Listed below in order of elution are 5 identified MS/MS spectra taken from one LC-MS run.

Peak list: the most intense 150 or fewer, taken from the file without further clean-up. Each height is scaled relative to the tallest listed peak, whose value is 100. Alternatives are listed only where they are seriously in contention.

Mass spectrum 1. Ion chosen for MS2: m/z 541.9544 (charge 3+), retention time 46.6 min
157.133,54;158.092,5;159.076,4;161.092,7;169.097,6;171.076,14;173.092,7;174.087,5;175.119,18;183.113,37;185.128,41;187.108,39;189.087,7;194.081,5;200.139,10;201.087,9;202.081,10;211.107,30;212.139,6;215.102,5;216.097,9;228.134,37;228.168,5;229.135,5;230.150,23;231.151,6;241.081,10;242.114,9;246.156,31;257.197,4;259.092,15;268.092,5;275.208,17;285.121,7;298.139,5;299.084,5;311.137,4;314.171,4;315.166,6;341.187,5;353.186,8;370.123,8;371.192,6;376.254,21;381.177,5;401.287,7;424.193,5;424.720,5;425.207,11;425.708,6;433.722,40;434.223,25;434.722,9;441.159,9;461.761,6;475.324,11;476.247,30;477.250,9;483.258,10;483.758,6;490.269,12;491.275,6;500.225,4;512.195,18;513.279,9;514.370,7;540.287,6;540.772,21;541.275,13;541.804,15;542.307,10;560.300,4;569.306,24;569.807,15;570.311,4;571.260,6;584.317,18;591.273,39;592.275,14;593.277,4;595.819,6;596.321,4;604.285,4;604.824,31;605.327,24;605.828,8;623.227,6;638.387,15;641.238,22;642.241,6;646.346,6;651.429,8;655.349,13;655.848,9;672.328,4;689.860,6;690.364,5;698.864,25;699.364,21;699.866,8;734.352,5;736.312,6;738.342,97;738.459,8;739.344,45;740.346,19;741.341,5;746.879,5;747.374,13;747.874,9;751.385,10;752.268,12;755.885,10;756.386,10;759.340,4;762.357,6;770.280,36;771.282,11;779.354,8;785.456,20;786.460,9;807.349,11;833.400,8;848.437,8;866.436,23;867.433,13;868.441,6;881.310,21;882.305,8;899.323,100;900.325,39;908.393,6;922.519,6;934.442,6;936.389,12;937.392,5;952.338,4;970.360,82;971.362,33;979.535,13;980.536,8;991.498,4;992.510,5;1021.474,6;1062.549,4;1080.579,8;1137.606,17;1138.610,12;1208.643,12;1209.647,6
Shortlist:
#1 LNSTAGTGHFYVTKK: high
Explained intensity: 27%; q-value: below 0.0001; From protein: Large ribosomal subunit protein bL33 (rpmG, Q5LP83)
Labelled peaks:
ion	m/z
b2	228.134
y11^2	604.824
b2-17	211.107
y13^2	698.864
y10^2	569.306
y11^2 iso1	605.327
y3	376.254
y13^2 iso1	699.364
y6	785.456
y2	275.208
y10	1137.606
y10^2 iso1	569.807
y5	638.387
y8	979.535
y12^2	655.349
y14-17^2	747.374
y10 iso1	1138.610
y8^2	490.269
y11	1208.643
y4	475.324
y14^2	755.885
y14^2 iso1	756.386
a2	200.139
y6 iso1	786.460
y12^2 iso1	655.848
y14-17^2 iso1	747.874
internal-GTG	216.097
y11^2 iso2	605.828
y9	1080.579
y13^2 iso2	699.866
y8 iso1	980.536
b3	315.166
y11-18^2	595.819
y12-18^2	646.346
y11 iso1	1209.647
y7^2	461.761
y13-18^2	689.860
y7	922.519
y14-18^2	746.879
b3-17	298.139
y13-18^2 iso1	690.364
b2 iso1	229.135
y11-18^2 iso1	596.321
y10^2 iso2	570.311
y2-18	257.197
y10-18^2	560.300
Likely interfering peptide: RLQDAPPPPNPGGGPR, 3+, precursor 542.62. Ions: y1 175.119, b4 513.279, y6 540.287, b5 584.317, y8 751.385, y9 848.437

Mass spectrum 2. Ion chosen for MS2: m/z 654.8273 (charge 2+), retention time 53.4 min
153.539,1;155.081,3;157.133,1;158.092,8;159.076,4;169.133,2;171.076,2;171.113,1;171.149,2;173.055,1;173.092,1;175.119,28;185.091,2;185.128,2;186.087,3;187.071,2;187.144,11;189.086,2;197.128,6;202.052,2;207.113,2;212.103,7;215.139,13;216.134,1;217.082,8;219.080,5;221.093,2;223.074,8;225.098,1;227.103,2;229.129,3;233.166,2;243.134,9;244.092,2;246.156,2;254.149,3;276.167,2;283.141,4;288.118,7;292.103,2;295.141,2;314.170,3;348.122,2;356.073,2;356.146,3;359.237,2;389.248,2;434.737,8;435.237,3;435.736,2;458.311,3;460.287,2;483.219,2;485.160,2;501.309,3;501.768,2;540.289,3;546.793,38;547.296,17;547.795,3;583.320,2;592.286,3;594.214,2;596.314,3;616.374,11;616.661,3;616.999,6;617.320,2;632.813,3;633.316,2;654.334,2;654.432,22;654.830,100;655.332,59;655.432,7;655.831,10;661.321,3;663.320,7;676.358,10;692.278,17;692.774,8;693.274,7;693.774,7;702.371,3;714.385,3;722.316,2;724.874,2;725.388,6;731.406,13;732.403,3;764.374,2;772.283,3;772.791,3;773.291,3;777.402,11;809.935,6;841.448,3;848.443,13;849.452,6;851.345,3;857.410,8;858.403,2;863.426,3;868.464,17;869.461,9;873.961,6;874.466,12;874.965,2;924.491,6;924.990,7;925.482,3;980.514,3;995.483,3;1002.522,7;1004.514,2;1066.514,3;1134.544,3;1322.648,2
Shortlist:
#1 IEAM(+15.99)ATSEALTR: high
Explained intensity: 17%; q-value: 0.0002; From protein: Cytosol aminopeptidase family protein (SPO3717, Q5LM47)
Labelled peaks:
ion	m/z
y1	175.119
y8	848.443
a2	215.139
y7	777.402
y6	676.358
b2	243.134
y1-17	158.092
y10-64	1002.522
y8 iso1	849.452
y9	995.483
b11	1134.544
b3	314.170
y10	1066.514
y3	389.248
y2	276.167
internal-EAM(+15.99)	348.122
y4	460.287
Likely interfering peptide: TDAYRDEVLAR, 2+, precursor 654.83. Ions: b2 217.082, y2 246.156, b3 288.118, y3 359.237, y6 702.371, b7 851.345

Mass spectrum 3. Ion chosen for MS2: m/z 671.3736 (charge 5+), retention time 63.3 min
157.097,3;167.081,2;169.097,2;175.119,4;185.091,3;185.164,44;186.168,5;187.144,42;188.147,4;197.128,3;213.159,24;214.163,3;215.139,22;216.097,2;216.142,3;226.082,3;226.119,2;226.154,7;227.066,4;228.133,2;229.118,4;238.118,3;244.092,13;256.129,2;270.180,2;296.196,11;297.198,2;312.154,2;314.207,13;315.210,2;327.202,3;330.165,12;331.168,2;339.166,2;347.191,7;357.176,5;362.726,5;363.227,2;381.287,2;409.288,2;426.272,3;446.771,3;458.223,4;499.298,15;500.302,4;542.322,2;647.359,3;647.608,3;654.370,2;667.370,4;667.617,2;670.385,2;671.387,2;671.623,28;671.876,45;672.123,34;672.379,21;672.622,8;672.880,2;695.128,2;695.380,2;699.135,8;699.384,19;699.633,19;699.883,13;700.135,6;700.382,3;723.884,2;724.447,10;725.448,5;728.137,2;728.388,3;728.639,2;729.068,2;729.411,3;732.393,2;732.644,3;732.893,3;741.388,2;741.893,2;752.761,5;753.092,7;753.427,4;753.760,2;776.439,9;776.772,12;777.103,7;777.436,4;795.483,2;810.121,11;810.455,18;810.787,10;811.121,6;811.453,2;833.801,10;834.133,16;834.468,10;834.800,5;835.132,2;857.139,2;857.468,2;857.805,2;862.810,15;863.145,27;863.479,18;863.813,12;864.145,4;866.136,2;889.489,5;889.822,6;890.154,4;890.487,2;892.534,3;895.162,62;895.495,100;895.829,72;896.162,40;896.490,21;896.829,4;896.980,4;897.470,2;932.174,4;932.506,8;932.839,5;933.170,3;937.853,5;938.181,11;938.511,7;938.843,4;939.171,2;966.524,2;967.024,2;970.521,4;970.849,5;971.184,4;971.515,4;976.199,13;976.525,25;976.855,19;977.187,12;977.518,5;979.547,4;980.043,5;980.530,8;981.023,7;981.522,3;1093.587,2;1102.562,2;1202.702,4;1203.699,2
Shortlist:
#1 VITLDQPSATAAARPAATSTARPAAAPAPKPQVR: high
Explained intensity: 68%; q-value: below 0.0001; From protein: Sporulation related protein (SPO2925, Q5LPC3)
Labelled peaks:
ion	m/z
y28^3 iso1	895.495
y28^3 iso2	895.829
y28^3	895.162
a2	185.164
internal-IT-28	187.144
y28^3 iso3	896.162
y27^3 iso1	863.145
y30^3 iso1	976.525
b2	213.159
internal-IT	215.139
y30^3 iso2	976.855
y25^3 iso1	810.455
y27^3 iso2	863.479
y26^3 iso1	834.133
y27^3	862.810
y4	499.298
internal-DQ	244.092
y30^3	976.199
b3	314.207
y30^3 iso3	977.187
internal-TLD	330.165
y27^3 iso3	863.813
y24^3 iso1	776.772
y25^3	810.121
b3-18	296.196
y29^3 iso1	938.181
y26^3 iso2	834.468
y6	724.447
y25^3 iso2	810.787
y26^3	833.801
y24^3	776.439
y24^3 iso2	777.103
y29^3 iso2	938.511
internal-PK	226.154
y23^3 iso1	753.092
y25^3 iso3	811.121
y6^2	362.726
y29^3	937.853
y23^3	752.761
a2 iso1	186.168
y26^3 iso3	834.800
internal-LDQ	357.176
y20^2 iso1	980.043
y6 iso1	725.448
internal-IT-28 iso1	188.147
y29^3 iso3	938.843
y20^2	979.547
y12	1202.702
y23^3 iso2	753.427
internal-TLDQ	458.223
y1	175.119
y24^3 iso3	777.436
internal-LD	229.118
y4 iso1	500.302
y8	892.534
b2 iso1	214.163
internal-PS	185.091
internal-IT-18	197.128
internal-PS-28	157.097
y8^2	446.771
internal-PSA-18	238.118
internal-IT iso1	216.142
y12 iso1	1203.699
b3 iso1	315.210
b3-18 iso1	297.198
y6^2 iso1	363.227
internal-PSA	256.129
internal-QP	226.119
internal-TLD iso1	331.168
internal-DQ-28	216.097
internal-QV	228.133
y23^3 iso3	753.760
internal-PS-18	167.081
internal-TLD-18	312.154
internal-PA	169.097
b5	542.322
y7	795.483

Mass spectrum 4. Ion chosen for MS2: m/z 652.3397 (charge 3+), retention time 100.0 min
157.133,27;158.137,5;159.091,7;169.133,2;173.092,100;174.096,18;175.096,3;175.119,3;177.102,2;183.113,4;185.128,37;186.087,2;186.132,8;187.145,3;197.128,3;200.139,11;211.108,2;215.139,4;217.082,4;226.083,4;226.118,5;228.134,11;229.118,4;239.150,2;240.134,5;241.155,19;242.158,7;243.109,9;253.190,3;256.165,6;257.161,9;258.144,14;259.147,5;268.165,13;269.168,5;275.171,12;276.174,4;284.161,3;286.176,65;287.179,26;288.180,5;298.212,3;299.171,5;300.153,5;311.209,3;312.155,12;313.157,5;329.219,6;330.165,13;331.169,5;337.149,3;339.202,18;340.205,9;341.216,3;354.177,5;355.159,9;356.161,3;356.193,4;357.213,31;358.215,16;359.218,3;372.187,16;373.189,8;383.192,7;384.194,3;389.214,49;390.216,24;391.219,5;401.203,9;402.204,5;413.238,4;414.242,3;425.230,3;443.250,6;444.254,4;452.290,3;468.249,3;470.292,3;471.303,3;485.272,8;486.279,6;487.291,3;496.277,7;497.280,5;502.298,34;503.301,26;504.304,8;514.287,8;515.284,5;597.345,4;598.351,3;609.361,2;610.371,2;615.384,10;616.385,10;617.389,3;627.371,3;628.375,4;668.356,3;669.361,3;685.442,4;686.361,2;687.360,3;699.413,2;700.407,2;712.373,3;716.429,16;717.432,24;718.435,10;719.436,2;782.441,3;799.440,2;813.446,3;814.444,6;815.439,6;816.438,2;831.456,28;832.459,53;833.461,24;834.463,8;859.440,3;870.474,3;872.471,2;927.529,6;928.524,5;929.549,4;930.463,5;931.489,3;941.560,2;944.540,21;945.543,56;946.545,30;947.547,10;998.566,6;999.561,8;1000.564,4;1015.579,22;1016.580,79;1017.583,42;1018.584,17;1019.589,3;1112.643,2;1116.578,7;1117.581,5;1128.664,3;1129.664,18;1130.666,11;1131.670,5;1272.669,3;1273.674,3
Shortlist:
#1 NLAAGQQGVSVAFDLATHR: fairly high
Explained intensity: 4%; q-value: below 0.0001; From protein: Methylmalonyl-CoA mutase (SPO1105, Q5LUE9)
Labelled peaks:
ion	m/z
a2	200.139
b2	228.134
y10	1116.578
b3	299.171
y10 iso1	1117.581
y5	597.345
y7	859.440
y12	1272.669
y12 iso1	1273.674
y5 iso1	598.351
y1	175.119
y6	712.373
b2-17	211.108
Likely interfering peptide: TAIALDTILNQK, 2+, precursor 650.88. Ions: b2 173.092, y2 275.171, b3 286.176, b4 357.213, y3 389.214, y4 502.298, y5 615.384, y6 716.429, y7 831.456, y8 944.540, y9 1015.579, y10 1128.664

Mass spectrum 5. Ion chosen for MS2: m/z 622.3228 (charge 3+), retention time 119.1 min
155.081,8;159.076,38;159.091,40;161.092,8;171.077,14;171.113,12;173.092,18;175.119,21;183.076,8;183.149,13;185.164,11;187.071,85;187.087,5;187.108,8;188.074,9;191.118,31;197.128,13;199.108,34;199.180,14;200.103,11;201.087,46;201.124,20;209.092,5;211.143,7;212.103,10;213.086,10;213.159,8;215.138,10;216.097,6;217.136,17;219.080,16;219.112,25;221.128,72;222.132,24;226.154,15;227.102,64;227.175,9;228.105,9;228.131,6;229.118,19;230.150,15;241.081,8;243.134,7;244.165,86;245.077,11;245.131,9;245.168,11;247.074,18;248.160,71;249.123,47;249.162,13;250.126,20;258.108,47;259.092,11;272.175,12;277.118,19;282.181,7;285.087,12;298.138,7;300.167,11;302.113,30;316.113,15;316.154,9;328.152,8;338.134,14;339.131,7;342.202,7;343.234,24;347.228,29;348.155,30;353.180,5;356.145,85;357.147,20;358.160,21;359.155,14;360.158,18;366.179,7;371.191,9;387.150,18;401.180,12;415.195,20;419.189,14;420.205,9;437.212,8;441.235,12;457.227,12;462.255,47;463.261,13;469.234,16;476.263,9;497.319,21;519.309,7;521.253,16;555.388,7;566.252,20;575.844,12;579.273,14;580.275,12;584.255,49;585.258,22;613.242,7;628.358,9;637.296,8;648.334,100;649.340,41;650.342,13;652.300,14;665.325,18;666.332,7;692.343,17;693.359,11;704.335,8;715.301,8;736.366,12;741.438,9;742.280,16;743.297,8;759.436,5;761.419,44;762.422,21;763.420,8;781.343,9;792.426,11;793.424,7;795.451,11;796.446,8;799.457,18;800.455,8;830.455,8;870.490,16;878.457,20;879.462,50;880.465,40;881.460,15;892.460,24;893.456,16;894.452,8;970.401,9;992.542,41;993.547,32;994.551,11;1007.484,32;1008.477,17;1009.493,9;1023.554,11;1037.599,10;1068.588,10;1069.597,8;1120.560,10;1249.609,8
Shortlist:
#1 FAFEAVAASTADEIVVPK: fairly high
Explained intensity: 10%; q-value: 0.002; From protein: Twin-arginine translocation pathway signal sequence domain protein (SPO1860, Q5LSA8)
Labelled peaks:
ion	m/z
y2	244.165
a2	191.118
b2	219.112
y3	343.234
b6	665.325
y7	799.457
y8	870.490
y2-18	226.154
b7	736.366
y2 iso1	245.168
y7 iso1	800.455
y5	555.388
b6 iso1	666.332
b3	366.179

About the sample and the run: Species in the dataset: Alteromonas macleodii and Ruegeria pomeroyi DSS-3. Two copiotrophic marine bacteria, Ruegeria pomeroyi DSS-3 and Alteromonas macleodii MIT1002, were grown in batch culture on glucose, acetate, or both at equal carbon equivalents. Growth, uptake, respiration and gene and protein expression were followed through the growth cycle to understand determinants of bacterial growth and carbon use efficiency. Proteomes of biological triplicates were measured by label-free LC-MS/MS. Recorded for this sample: strain: DSS-3; material: cells; medium: acetate. Proteins were proteolysed with trypsin. Instrument of acquisition: Orbitrap Fusion.